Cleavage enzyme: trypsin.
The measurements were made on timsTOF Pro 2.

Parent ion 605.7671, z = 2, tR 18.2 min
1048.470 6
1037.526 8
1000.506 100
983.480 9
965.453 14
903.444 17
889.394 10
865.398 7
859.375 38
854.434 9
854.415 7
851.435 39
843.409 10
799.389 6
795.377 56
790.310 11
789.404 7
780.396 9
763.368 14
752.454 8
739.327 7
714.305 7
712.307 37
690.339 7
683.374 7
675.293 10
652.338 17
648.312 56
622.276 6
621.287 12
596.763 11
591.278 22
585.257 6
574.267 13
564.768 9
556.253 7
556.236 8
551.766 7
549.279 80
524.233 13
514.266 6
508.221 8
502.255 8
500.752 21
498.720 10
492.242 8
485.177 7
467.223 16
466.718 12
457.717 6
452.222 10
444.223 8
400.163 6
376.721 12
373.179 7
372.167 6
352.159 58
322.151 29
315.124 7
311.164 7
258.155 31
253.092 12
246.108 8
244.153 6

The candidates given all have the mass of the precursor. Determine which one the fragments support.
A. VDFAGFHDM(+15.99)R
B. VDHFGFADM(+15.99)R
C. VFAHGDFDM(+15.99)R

Which one? B, VDHFGFADM(+15.99)R. b and y ions matched: 4 for A, 9 for B and 3 for C.

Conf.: very strong
Assignments: 352.159 = b3 | 795.377 = y7-CH4SO | 648.312 = y6-CH4SO | 859.375 = y7 | 712.307 = y6 | 258.155 = y2-CH4SO | 322.151 = y2 | 524.233 = y9-CH4SO^2 | 466.718 = y8-CH4SO^2 | 596.763 = prec-H2O^2 | 498.720 = y8^2 | 889.394 = b8 | 444.223 = y4-CH4SO | 508.221 = y4 | 556.236 = y9^2 | 556.253 = b5 | 400.163 = int(DHF)